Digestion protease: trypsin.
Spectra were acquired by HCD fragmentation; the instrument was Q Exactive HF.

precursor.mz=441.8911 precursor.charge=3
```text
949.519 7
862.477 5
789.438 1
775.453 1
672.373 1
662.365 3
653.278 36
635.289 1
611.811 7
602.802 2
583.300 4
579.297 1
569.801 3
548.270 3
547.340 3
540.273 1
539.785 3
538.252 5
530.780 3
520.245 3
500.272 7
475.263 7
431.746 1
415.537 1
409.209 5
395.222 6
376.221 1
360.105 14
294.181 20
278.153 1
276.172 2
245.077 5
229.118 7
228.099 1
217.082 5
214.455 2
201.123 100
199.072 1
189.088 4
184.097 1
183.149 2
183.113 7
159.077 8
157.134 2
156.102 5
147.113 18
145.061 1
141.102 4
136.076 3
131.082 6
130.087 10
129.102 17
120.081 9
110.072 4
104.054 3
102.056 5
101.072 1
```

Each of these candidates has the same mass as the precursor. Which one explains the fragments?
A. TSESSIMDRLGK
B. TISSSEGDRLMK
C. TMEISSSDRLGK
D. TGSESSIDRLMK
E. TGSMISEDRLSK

Choose D, TGSESSIDRLMK. Matched b and y ions per candidate: 3 for A, 5 for B, 2 for C, 13 for D and 5 for E.

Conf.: very strong, 99%
Annotated peaks: 102.056 -> E immonium; 104.054 -> M immonium; 129.102 -> y1-H2O; 130.087 -> y1-NH3; 131.082 -> a2; 147.113 -> y1; 159.077 -> b2; 228.099 -> b3-H2O; 278.153 -> y2; 431.746 -> y7 2+; 475.263 -> y8 2+; 530.780 -> y9-H2O 2+; 539.785 -> y9 2+; 547.340 -> y4; 583.300 -> y10 2+; 602.802 -> y11-H2O 2+; 611.811 -> y11 2+; 662.365 -> y5; 775.453 -> y6; 862.477 -> y7; 949.519 -> y8